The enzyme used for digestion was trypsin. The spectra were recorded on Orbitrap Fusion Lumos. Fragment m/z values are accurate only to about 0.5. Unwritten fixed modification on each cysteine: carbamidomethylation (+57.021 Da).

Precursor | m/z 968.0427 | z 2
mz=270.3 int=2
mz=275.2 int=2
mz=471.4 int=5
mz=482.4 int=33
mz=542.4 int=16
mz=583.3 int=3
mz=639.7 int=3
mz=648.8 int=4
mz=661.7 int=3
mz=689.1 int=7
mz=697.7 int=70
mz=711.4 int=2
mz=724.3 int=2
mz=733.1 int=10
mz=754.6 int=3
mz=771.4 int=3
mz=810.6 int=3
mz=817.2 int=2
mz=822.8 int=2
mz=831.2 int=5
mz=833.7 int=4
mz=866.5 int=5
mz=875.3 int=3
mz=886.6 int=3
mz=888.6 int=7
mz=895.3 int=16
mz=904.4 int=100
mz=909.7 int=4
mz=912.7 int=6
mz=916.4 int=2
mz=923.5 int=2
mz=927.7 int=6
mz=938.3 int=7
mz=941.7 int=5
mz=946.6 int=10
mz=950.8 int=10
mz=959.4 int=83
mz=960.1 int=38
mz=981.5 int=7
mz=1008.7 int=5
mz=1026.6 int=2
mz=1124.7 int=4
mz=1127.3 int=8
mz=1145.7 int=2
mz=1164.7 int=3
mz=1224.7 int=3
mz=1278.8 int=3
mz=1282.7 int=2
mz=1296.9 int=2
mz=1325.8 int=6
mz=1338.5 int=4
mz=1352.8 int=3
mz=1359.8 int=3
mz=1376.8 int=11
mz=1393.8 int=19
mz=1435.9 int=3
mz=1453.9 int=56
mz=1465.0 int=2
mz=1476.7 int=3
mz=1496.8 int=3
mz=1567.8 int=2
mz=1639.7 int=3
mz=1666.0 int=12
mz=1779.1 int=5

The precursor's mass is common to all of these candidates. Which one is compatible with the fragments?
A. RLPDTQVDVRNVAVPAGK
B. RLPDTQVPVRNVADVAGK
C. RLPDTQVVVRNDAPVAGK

Option C: RLPDTQVVVRNDAPVAGK. The counts of b and y ions that match are 21 for A, 16 for B and 29 for C.

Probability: 99%
Ion assignments: 275.2 y3; 471.4 y5; 542.4 y6; 771.4 y8; 927.7 y9; 1026.6 y10; 1224.7 y12; 1352.8 y13; 1453.9 y14; 1666.0 y16; 833.7 y16^2+; 1779.1 y17; 270.3 b2; 482.4 b4; 711.4 b6; 810.6 b7; 1164.7 b10; 1278.8 b11; 1393.8 b12; 697.7 b12^2+; 1465.0 b13; 733.1 b13^2+; 895.3 b17^2+; 754.6 y8-17; 1435.9 y14-18; 1376.8 b12-17; 959.4 p-18^2+